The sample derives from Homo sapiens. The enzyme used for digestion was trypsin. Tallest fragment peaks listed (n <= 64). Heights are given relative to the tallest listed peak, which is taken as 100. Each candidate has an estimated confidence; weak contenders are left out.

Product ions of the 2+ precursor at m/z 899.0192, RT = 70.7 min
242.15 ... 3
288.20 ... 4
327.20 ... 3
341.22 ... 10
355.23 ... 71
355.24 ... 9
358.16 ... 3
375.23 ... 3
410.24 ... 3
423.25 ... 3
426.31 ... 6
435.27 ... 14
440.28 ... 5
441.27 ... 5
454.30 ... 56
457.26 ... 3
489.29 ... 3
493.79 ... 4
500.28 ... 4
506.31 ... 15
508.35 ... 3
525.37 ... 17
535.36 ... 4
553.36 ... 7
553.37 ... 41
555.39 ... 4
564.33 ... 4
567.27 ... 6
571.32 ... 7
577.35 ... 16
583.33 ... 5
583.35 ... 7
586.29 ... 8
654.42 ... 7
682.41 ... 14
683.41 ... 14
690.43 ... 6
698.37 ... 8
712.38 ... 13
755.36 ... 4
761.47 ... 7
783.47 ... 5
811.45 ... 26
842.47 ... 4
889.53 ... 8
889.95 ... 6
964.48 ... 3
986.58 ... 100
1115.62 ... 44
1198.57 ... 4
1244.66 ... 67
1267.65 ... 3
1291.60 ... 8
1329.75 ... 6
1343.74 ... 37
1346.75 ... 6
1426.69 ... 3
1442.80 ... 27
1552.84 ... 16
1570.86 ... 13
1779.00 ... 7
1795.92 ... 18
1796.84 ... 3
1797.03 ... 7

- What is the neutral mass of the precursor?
  The calculation (m/z − 1.00728) × 2 returns 1796.024 Da.

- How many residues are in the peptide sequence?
  It contains 16 residues.

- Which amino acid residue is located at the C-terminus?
  It is arginine (R).

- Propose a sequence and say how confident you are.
  LLQVVEEPQALAAFLR [confident]

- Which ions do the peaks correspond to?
  242.15 LQ internal | 288.20 y2 | 327.20 QVV internal | 341.22 LQV internal | 355.23 b3 | 410.24 PQAL internal | 435.27 y3 | 440.28 LQVV internal | 454.30 b4 | 489.29 y4-NH3 | 493.79 y9++ | 506.31 y4 | 525.37 a5 | 535.36 b5-H2O | 553.37 b5 | 577.35 y5 | 654.42 a6 | 682.41 b6 | 690.43 y6 | 761.47 y7 | 811.45 b7 | 842.47 y15++ | 889.53 y8 | 986.58 y9 | 1115.62 y10 | 1244.66 y11 | 1343.74 y12 | 1442.80 y13 | 1552.84 y14-H2O | 1570.86 y14 | 1797.03 parent

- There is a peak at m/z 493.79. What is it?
  m/z 493.79 is y9++: the last 9 residues (PQALAAFLR), charge 2+.